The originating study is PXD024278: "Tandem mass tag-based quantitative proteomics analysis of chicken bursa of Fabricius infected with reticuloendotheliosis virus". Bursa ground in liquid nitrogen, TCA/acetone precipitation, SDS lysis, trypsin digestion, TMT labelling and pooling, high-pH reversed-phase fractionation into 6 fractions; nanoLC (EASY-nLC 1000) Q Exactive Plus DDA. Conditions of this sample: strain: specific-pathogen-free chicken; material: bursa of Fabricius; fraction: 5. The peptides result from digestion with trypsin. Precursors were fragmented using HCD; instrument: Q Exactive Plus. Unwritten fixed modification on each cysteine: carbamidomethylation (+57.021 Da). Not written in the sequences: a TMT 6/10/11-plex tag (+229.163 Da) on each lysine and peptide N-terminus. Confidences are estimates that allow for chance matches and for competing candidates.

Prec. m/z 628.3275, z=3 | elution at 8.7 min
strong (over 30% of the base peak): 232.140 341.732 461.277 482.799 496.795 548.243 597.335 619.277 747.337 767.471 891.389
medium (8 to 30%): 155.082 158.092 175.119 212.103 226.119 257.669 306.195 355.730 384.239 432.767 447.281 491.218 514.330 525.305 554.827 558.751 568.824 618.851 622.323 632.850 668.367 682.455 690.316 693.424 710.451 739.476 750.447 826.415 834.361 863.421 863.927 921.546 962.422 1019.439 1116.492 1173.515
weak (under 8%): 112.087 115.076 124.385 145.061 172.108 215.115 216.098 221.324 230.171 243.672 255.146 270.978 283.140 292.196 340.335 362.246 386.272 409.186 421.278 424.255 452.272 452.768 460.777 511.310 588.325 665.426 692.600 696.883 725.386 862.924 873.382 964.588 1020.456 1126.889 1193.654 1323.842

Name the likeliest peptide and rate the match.
1. RGAPVGPGAGSGAAGGSDGR | secure, 99%

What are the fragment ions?
112.087 → R-NH3 immonium
145.061 → internal-GS
155.082 → internal-GP
158.092 → y1-NH3
175.119 → y1
212.103 → internal-GPG
215.115 → y2-NH3
216.098 → internal-AGS
226.119 → internal-GAP
230.171 → cleaved tag
232.140 → y2
257.669 → b3^2
283.140 → internal-GPGA
306.195 → b4^2
355.730 → b5^2
384.239 → b6^2
386.272 → b1
424.255 → b7-NH3^2
432.767 → b7^2
452.272 → b8-H2O^2
452.768 → b8-NH3^2
461.277 → b8^2
491.218 → y5
496.795 → b9^2
514.330 → b3
525.305 → b10^2
548.243 → y6
558.751 → y14^2
568.824 → b11^2
588.325 → b12-H2O^2
597.335 → b12^2
619.277 → y7
622.323 → prec-H2O^3
632.850 → b13^2
668.367 → b14^2
682.455 → a5
690.316 → y8
693.424 → b5-NH3
696.883 → b15^2
710.451 → b5
725.386 → b16^2
739.476 → a6
747.337 → y9
750.447 → b6-NH3
767.471 → b6
826.415 → b18^2
834.361 → y10
873.382 → y11-H2O
891.389 → y11
921.546 → b8
962.422 → y12
1019.439 → y13
1116.492 → y14
1173.515 → y15
1193.654 → b12

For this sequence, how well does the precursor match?
The expected m/z is 628.3276, making the error -0.1 ppm.

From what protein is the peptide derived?
UPF3 domain-containing protein (RCJMB04_32p8, Q5ZHV0), residues 14 to 33.

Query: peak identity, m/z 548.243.
It is y6 at m/z 548.243: the last 6 residues (GGSDGR), charge 1+.